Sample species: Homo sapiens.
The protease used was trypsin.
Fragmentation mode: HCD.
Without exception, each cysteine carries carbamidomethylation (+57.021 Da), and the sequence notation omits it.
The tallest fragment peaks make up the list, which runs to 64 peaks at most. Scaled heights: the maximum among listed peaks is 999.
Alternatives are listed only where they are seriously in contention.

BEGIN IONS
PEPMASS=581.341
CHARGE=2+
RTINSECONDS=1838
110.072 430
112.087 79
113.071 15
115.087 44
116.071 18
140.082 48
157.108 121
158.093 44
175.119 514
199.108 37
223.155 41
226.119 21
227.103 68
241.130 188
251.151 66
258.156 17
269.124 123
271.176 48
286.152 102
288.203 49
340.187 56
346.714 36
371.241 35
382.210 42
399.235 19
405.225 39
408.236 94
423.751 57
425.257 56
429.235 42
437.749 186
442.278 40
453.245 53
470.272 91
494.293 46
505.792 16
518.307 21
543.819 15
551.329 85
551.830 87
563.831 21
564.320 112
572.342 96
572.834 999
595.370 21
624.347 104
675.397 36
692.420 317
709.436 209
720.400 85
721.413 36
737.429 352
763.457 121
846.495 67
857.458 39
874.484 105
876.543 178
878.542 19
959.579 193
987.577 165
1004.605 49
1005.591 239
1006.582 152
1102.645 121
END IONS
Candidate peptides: {"RELAPGLHLR": 0.90}
Molecular formula: C51H88N18O13 | Backbone bonds with an ion: 9 of 9 | Source protein: Tubulointerstitial nephritis antigen-like (TINAGL1, Q9GZM7) | Protein positions: 29-38 | Measured neutral mass: 1160.667 Da | Residues the ladder does not order: none
Fragment ions:
y1	175.119
y2	288.203
y3	425.257
y5	595.370
y6	692.420
y6(2+)	346.714
y7	763.457
y8	876.543
y9	1005.591
b2	286.152
b3	399.235
b4	470.272
b6	624.347
b7	737.429
b8	874.484
b8(2+)	437.749
b9	987.577
b9(2+)	494.293
y1-18	157.108
y1-17	158.093
y2-17	271.176
y3-17	408.236
y6-17	675.397
b2-17	269.124
b3-17	382.210
b4-17	453.245
b7-17	720.400
b8-17	857.458
b8-17(2+)	429.235
a2	258.156
a3	371.241
a4	442.278
a7	709.436
a8	846.495
a9	959.579
p-18(2+)	572.342
p-17(2+)	572.834
internal LH-28	223.155
internal APG	226.119
internal LH	251.151
internal PGLH	405.225
internal PGLHL	518.307
Imm-H	110.072
Imm-R-17	112.087